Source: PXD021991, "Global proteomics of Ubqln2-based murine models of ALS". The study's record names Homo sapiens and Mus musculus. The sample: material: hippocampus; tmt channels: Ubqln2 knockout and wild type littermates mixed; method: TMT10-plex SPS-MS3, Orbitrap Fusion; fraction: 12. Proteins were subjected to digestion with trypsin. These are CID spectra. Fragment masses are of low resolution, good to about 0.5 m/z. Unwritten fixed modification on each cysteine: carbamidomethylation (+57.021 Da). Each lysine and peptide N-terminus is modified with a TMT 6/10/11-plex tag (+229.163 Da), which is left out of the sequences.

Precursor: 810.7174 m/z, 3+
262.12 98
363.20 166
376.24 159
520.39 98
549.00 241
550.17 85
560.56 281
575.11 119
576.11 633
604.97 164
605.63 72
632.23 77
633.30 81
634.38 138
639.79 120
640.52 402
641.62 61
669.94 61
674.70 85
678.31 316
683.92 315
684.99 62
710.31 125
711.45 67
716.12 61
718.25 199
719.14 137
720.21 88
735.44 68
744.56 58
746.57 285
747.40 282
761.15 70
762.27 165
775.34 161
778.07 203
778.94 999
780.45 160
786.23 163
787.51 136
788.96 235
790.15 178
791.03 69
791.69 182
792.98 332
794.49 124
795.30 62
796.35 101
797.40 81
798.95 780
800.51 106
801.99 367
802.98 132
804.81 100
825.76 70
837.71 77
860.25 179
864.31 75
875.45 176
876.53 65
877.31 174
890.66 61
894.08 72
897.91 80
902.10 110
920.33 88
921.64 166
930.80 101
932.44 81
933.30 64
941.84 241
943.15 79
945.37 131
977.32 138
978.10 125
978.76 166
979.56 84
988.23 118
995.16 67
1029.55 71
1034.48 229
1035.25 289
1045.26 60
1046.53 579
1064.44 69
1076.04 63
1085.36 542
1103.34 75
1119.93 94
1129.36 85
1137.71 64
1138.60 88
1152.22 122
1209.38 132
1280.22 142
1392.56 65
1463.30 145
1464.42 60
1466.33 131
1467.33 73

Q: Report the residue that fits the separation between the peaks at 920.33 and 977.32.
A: The gap amounts to 56.99; the matching residue is glycine (G) at residue mass 57.02.

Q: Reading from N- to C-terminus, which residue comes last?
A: Arginine, i.e. R.

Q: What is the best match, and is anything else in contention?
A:
- ASATCSSATAAASSGLEEWTSR (firm)

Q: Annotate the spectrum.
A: 262.12 = y2, 363.20 = y3, 576.11 = y10 2+, 604.97 = b11 2+, 640.52 = b12 2+, 678.31 = y5, 683.92 = b13 2+, 804.81 = parent-H2O 3+, 920.33 = y7, 932.44 = b18-H2O 2+, 941.84 = b18 2+, 977.32 = y8, 1034.48 = b19 2+, 1046.53 = y9-H2O, 1064.44 = y9, 1076.04 = b20-H2O 2+, 1085.36 = b20 2+, 1137.71 = b10

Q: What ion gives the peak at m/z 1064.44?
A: The ion at m/z 1064.44 is y9, corresponding to the last 9 residues (SGLEEWTSR), charge 1+.